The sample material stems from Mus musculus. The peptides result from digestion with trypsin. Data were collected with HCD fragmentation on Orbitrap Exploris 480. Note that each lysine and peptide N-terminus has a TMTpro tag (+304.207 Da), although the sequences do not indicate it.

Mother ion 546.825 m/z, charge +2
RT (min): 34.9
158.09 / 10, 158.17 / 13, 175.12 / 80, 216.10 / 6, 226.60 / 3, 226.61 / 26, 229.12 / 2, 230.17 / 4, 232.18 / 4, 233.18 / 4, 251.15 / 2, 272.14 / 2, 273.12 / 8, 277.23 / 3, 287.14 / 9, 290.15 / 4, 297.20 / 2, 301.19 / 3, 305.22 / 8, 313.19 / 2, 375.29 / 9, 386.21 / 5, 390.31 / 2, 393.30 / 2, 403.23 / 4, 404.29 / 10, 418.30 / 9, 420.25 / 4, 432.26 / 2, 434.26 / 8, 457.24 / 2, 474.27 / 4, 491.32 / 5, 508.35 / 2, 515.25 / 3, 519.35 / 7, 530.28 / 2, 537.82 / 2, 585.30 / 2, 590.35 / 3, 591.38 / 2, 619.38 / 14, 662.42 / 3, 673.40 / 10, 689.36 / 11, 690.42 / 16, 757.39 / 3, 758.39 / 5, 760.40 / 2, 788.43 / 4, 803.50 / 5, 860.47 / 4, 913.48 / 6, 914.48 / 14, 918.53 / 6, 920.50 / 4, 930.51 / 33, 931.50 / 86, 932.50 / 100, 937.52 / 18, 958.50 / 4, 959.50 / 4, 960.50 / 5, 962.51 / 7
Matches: {"VSQALDR": "confident, 99%"}
Modified residues: only the fixed ones; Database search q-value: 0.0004; Protein match: U3 small nucleolar RNA-associated protein 15 homolog (Utp15, Q8C7V3); Protein positions: 373-379; Neutral mass: 1091.635 Da; Stretches of unproven order: none
Fragment assignments: 175.12 -> y1; 690.42 -> b4; 619.38 -> b3; 689.36 -> y6; 158.09 -> y1-NH3; 404.29 -> b1; 287.14 -> internal SQA; 273.12 -> y2-NH3; 305.22 -> intact tag; 918.53 -> b6; 803.50 -> b5; 491.32 -> b2; 386.21 -> y3-NH3; 474.27 -> y4; 290.15 -> y2; 403.23 -> y3; 662.42 -> a4; 313.19 -> internal QAL; 457.24 -> y4-NH3; 591.38 -> a3; 537.82 -> parent-H2O^2+; 272.14 -> y2-H2O; 585.30 -> y5-NH3